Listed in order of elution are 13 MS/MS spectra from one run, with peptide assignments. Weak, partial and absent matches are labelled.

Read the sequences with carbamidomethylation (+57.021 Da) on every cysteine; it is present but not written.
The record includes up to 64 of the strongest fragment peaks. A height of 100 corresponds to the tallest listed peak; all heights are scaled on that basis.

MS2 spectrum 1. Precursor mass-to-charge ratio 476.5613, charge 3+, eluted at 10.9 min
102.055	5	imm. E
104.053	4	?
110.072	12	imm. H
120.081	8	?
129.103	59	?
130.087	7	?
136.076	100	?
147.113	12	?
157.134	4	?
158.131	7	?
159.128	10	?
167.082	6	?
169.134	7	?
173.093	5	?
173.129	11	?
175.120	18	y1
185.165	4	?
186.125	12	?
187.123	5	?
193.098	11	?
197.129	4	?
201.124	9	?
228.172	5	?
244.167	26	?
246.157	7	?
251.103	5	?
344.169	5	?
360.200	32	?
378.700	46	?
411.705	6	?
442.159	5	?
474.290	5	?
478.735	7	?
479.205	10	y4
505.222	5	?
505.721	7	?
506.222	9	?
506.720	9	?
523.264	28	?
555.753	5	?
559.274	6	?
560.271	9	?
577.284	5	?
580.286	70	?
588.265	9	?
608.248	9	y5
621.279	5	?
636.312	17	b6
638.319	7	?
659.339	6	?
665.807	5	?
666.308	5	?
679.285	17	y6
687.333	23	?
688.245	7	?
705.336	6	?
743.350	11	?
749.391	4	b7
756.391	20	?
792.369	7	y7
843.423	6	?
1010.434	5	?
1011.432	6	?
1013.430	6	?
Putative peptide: LHGEQAIAESGCR
Match probability: 0.90

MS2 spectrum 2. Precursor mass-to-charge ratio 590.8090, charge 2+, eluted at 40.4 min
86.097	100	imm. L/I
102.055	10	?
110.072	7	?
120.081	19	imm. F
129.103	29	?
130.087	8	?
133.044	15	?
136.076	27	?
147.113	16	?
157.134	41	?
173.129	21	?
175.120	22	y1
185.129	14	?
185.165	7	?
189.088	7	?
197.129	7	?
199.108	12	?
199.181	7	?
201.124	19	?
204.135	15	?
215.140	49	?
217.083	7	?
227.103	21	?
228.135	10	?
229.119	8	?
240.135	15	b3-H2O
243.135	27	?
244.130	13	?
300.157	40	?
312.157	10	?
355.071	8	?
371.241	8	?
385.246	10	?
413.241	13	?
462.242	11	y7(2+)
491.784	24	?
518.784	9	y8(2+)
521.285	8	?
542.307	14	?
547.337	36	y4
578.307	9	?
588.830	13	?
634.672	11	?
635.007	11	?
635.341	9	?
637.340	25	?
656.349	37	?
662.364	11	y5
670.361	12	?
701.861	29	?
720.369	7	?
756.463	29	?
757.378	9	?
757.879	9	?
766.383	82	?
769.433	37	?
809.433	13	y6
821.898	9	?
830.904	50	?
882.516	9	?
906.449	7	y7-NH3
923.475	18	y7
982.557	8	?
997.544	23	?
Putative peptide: GSINFDPFKR
Match probability: 0.99

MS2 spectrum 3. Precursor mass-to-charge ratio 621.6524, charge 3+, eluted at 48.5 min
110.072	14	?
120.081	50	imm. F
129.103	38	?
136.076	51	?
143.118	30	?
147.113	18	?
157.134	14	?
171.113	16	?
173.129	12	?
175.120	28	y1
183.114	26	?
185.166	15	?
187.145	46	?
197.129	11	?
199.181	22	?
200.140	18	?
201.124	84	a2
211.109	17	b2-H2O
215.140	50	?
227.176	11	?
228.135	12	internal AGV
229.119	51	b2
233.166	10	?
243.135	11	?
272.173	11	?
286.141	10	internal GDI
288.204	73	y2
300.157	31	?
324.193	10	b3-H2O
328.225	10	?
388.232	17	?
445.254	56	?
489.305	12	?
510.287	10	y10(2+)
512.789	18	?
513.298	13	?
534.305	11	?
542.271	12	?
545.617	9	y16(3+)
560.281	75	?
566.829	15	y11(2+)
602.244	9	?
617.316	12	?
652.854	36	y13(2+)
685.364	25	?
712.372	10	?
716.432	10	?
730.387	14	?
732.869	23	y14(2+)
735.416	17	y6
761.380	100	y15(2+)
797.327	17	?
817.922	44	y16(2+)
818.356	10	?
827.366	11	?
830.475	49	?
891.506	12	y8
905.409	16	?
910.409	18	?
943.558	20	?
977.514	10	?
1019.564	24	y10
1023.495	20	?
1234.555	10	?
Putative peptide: EVIGCGDIGAGVGFKDIR
Match probability: 0.99
Probably co-isolated: DKDENPYYQHLYSVGLDGGGVR, charge 4, m/z 621.30; its peaks: 388.232: y4, 445.254: y5, 560.281: y6, 602.244: b5, 730.387: y8

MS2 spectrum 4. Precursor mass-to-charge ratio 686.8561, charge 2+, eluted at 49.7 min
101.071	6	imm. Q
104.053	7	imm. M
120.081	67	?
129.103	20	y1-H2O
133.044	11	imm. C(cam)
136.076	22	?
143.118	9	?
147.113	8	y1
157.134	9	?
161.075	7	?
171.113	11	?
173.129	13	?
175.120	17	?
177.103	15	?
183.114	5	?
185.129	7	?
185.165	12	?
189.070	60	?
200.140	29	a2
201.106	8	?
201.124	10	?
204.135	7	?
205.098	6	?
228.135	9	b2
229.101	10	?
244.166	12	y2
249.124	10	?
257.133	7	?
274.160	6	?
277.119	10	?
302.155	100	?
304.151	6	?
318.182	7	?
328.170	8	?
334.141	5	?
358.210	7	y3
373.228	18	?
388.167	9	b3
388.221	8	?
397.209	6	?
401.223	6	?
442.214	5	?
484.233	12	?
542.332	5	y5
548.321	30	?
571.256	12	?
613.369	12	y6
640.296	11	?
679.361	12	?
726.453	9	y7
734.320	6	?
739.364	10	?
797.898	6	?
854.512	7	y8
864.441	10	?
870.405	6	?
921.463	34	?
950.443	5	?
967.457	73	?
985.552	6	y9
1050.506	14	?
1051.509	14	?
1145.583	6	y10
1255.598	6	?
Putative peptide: NLCMQIAALNPK
Match probability: 0.90

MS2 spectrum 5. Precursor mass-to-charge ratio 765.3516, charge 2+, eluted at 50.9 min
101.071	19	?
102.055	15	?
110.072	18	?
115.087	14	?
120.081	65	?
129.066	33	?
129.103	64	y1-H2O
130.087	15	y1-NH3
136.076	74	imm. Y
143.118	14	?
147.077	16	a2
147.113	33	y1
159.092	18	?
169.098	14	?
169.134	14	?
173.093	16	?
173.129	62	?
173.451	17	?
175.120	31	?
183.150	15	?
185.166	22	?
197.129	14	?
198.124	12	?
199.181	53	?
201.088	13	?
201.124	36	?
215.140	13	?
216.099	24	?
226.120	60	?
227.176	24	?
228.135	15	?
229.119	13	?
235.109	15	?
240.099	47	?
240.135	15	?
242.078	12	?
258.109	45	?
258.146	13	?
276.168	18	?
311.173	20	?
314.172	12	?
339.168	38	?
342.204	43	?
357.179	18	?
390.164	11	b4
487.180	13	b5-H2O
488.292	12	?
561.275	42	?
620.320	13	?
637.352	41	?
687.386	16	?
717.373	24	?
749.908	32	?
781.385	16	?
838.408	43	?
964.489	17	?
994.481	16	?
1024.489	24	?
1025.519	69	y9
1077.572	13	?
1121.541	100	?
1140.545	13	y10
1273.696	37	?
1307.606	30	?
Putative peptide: SSNTDPATYMLAMK
Match probability: 0.60

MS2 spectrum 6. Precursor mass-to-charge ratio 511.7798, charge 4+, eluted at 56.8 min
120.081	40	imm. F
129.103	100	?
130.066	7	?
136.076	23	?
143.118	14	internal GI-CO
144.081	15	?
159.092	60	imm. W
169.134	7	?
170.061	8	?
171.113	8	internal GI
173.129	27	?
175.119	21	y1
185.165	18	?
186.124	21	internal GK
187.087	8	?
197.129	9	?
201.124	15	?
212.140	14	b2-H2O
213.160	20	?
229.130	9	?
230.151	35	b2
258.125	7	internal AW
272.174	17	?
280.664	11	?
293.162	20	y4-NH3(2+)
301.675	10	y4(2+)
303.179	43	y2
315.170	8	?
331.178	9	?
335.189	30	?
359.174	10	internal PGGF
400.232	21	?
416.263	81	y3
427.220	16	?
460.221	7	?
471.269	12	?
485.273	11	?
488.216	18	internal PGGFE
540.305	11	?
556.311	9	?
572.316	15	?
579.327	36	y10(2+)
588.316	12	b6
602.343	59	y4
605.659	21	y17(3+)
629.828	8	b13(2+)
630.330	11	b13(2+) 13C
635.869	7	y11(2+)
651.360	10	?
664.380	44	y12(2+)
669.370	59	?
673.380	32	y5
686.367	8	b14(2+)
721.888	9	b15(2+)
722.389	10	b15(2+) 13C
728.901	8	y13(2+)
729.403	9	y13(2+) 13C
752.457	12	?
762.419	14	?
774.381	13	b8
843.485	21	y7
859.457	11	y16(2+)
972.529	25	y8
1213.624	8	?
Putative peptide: TKPGGFEGIGKEGLAWLQR
Match probability: 0.99

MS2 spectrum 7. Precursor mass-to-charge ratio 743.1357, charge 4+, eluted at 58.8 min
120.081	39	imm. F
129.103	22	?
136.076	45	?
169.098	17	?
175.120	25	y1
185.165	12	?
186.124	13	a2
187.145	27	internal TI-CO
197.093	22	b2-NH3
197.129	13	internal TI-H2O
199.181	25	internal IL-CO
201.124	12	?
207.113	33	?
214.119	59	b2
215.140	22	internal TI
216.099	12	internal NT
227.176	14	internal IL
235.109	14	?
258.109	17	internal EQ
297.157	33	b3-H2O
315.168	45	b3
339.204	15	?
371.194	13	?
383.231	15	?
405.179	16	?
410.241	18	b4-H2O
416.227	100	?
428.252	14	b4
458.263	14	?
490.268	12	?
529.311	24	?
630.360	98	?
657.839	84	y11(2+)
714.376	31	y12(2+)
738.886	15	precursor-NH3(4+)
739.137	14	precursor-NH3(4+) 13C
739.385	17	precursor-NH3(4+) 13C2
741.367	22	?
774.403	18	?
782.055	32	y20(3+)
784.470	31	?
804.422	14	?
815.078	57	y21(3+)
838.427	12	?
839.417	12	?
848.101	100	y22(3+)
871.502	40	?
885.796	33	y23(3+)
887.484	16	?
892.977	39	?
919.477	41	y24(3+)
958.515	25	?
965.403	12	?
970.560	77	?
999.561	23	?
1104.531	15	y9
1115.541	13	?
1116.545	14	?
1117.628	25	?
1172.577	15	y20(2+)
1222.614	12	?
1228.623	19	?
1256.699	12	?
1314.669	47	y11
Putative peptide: VNTIVVSTSHDEFILPLDETEQAQKR
Match probability: 0.90

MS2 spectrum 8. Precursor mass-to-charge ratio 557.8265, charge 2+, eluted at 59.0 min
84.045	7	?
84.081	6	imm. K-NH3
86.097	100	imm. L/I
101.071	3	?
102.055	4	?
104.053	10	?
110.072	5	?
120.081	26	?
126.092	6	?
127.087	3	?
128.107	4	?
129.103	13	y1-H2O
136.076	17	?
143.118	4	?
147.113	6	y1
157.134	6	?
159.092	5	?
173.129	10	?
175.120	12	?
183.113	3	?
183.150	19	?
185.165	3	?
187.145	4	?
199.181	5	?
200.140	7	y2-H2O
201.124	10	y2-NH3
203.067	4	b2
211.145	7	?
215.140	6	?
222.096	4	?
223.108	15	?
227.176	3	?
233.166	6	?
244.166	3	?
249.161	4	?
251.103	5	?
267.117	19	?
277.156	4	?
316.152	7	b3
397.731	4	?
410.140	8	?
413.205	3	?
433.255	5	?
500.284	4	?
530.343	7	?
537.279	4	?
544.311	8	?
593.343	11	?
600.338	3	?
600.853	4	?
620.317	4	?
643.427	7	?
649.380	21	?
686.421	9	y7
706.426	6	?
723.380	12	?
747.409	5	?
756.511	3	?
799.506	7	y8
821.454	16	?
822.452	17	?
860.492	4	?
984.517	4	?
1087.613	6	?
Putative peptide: SDILNGLLAAK
Match probability: 0.90
Probably co-isolated: VTTVHNAVIPLSDELLNLKR, charge 4, m/z 558.82; its peaks: 175.120: y1, 530.343: y4, 643.427: y5, 723.380: b7, 756.511: y6, 822.452: b8, 1087.613: y9

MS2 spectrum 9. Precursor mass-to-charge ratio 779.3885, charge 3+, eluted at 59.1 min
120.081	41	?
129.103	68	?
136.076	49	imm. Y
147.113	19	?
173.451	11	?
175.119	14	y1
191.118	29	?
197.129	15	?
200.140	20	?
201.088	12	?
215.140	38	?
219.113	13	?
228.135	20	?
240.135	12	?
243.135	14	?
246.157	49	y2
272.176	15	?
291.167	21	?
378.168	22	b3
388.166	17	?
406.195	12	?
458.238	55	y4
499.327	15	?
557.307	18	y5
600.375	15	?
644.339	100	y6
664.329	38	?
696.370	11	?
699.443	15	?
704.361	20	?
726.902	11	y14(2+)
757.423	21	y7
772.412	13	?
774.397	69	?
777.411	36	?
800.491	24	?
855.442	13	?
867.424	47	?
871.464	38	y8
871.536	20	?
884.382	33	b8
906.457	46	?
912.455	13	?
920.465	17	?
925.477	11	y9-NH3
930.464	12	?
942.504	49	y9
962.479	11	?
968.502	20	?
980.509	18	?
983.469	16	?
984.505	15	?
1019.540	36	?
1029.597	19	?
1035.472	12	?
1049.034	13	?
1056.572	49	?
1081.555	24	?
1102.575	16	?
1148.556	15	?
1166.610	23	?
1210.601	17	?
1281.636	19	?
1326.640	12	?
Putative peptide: VDYYGSQAPISNVANISVPDAR
Match probability: 0.90

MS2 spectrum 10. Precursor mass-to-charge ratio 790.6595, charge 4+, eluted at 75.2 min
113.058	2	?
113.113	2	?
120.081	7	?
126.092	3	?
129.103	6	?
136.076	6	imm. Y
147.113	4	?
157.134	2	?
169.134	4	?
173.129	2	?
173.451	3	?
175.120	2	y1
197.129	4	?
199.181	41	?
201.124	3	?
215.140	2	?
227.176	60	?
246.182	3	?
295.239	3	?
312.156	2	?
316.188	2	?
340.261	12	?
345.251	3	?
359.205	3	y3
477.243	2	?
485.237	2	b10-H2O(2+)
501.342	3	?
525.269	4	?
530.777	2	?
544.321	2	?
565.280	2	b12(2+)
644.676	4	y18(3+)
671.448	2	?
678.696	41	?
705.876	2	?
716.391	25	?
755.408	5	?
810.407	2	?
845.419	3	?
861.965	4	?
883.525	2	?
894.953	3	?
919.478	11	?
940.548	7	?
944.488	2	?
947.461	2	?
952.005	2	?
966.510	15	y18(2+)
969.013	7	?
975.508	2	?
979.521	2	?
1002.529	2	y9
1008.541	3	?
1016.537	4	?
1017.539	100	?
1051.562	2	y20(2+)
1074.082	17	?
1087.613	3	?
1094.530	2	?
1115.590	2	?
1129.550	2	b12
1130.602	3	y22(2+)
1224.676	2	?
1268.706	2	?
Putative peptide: QKADEASVASAAVPAYTEAIALLEASKDPSR
Match probability: 0.90

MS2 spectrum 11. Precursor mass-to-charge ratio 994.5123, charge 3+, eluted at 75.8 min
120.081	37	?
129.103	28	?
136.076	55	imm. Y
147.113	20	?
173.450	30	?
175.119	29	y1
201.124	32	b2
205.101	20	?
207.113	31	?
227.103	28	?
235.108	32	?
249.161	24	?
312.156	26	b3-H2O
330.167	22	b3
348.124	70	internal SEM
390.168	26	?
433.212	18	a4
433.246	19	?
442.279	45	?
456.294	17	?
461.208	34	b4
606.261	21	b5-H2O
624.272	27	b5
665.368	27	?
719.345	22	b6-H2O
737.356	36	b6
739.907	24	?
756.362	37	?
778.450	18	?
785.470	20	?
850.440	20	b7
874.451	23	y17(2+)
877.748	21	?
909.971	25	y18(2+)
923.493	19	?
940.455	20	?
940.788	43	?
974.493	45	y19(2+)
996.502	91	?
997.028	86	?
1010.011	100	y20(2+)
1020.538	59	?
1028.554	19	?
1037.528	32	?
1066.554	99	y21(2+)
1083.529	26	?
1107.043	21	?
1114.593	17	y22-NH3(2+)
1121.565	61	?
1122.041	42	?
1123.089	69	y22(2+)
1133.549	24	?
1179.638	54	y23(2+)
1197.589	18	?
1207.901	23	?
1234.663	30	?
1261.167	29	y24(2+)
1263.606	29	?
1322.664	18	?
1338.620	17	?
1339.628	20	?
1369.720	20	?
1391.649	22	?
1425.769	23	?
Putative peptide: LSEMYLIIAEASASTDANKANTALNTLR
Match probability: 0.90

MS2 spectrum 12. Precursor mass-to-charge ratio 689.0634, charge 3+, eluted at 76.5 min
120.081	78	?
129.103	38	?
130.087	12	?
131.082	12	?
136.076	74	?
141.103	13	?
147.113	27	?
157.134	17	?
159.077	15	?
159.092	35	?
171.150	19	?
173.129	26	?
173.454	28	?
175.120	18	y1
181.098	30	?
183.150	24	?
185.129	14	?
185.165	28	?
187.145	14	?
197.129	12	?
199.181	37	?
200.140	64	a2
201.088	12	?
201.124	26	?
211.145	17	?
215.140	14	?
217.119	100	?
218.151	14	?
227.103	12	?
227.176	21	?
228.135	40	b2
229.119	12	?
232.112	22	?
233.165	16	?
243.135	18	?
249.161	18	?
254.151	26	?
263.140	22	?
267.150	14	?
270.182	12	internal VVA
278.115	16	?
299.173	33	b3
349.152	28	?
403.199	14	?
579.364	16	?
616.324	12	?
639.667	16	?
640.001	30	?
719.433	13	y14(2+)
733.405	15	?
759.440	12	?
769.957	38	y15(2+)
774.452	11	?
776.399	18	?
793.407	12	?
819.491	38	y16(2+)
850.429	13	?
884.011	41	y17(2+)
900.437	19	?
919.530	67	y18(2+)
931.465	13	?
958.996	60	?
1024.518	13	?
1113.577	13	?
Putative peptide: NLAEVTSAADILVVAIGRPR
Match probability: 0.90

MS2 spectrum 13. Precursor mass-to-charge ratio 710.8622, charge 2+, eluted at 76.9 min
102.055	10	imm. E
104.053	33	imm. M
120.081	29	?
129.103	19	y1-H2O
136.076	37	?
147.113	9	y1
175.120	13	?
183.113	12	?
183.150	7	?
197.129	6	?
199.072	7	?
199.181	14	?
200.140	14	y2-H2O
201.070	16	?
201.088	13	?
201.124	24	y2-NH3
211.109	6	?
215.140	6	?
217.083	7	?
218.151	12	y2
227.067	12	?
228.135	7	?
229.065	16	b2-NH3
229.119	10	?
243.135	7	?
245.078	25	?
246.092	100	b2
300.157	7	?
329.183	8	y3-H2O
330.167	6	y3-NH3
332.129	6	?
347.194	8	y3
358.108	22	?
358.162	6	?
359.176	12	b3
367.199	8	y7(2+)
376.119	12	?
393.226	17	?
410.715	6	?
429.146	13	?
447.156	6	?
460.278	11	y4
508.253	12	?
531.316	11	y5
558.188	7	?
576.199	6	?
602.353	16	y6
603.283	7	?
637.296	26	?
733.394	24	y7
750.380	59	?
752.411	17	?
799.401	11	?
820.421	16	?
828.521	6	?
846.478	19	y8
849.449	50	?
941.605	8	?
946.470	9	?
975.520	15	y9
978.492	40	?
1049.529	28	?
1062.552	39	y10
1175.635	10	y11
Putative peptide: MNISEIMAALEAK
Match probability: 0.99

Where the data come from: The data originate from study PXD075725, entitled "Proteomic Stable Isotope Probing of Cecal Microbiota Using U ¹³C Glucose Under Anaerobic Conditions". Sample conditions: organism: mouse cecal microbiota; treatment: 100% U-13C glucose labelling; medium: deoxygenated M9 medium with 0.3 g/L sodium thioglycolate; setting: anaerobic incubation. Proteolytic enzyme: trypsin. Acquired on Orbitrap Fusion Lumos with HCD.